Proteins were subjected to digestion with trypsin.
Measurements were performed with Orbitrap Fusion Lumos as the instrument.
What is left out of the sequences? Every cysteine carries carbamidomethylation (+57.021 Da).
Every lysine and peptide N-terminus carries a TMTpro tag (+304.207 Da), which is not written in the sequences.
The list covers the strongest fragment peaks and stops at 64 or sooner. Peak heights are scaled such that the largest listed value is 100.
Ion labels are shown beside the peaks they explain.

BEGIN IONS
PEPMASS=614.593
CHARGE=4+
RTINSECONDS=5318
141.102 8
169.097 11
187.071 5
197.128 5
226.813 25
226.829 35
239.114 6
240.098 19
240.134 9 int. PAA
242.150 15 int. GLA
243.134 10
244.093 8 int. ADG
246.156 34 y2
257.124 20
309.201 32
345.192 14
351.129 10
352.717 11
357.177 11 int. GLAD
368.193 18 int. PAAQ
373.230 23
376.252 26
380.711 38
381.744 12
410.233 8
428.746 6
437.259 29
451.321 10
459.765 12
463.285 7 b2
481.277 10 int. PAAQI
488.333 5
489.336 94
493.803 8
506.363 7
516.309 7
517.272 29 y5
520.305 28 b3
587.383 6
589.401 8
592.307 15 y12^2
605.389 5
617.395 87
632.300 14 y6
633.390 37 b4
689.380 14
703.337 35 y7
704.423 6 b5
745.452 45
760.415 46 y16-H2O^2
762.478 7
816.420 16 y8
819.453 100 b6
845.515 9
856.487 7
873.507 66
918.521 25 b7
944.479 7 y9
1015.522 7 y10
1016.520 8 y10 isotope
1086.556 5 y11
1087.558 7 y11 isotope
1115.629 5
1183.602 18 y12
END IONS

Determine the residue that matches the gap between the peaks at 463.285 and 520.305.
Peak-to-peak difference 57.020; matches glycine (G), residue mass 57.021.

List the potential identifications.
{"TGGLADVIGALPAAQIADGVDAR": 0.99}

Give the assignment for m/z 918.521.
m/z 918.521 is due to b7, that is, the first 7 residues (TGGLADV), charge 1+.

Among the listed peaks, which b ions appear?
b2, b3, b4, b5, b6 and b7.

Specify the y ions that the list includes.
y2, y5, y6, y7, y8, y9, y10, y11 and y12.